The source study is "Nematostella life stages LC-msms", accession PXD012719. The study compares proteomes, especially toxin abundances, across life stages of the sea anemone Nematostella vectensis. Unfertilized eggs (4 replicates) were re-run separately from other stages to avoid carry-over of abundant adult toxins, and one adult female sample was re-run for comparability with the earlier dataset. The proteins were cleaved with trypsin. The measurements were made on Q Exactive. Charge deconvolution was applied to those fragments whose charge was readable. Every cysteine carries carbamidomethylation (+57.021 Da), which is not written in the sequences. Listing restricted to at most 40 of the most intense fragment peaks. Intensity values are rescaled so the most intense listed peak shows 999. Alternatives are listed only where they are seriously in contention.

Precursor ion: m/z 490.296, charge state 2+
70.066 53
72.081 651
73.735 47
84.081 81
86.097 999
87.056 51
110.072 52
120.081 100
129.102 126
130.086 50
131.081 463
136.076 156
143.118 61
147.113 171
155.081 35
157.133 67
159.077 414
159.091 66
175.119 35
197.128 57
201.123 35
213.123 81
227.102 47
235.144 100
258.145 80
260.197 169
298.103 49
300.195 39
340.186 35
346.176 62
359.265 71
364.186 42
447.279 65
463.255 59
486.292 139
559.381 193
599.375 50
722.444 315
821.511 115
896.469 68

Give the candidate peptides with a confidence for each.
SAVYSIVLK
Confidence in the match: confident, 99%

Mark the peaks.
72.081 imm(V)
84.081 imm(K-NH3)
86.097 imm(L/I)
129.102 y1-H2O
130.086 y1-NH3
131.081 a2
136.076 imm(Y)
147.113 y1
159.077 b2
201.123 SI internal
258.145 b3
260.197 y2
346.176 YSI-H2O internal
359.265 y3
364.186 YSI internal
463.255 VYSI internal
559.381 y5
722.444 y6
821.511 y7

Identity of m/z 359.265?
m/z 359.265 corresponds to y3, i.e. the last 3 residues (VLK), charge 1+.

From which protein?
Aminopeptidase (NEMVEDRAFT_v1g240852, A7RUV9), residues 696 to 704.

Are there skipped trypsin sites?
No missed cleavages.

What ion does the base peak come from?
Assignment for m/z 86.097: imm(L/I), i.e. the immonium ion of leucine or isoleucine.